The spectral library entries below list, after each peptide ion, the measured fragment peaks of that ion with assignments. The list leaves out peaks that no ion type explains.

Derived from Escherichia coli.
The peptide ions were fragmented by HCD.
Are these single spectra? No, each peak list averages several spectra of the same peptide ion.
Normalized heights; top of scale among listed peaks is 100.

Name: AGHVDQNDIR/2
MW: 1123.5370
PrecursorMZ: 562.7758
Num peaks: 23
84.045 7 Imm-Q-NH3
86.097 38 Imm-L/I
101.071 6 a2
110.072 78 Imm-H
112.087 4 Imm-R-NH3
175.119 30 y1
195.088 9 int(GH)
209.140 12 int(HV-CO)
237.135 11 int(HV)
248.114 9 b3-H2O
266.125 78 b3
288.203 100 y2
337.198 9 a4
365.193 15 b4
480.220 7 b5
498.746 34 y8++
527.257 11 y9++
553.765 7 parent-H2O++
645.331 19 y5
760.358 60 y6
809.345 18 a8
837.347 17 b8
859.427 51 y7
Estimated probability: 99%

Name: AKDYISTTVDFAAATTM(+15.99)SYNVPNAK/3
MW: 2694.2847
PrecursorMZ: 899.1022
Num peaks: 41
120.081 14 Imm-F
129.102 15 y1-H2O
130.086 4 y1-NH3
136.076 13 Imm-Y
147.113 6 y1
200.139 5 b2
212.103 8 int(PN)
218.150 7 y2
249.090 2 int(TM(+15.99))
279.098 3 int(DY)
283.140 7 int(PNA)
315.167 6 b3
332.193 4 y3
334.140 2 int(DFA)
392.182 3 int(DYI)
411.235 3 y4-H2O
412.219 6 y4-NH3
429.246 100 y4
478.229 4 b4
528.314 8 y5
591.315 8 b5
621.300 3 b11++
642.357 8 y6
643.350 3 y6 isotope
648.309 3 b12-NH3++
678.344 3 b6
779.389 3 b7
805.419 8 y7
880.438 3 b8
892.451 16 y8
961.494 3 b9-H2O
975.485 4 y9-CH4SO
979.506 5 b9
1039.486 10 y9
1076.530 5 b10-H2O
1094.535 8 b10
1140.537 11 y10
1177.579 4 y11-CH4SO
1312.630 9 b12
1383.665 7 b13
1454.701 5 b14
Estimated probability: 99%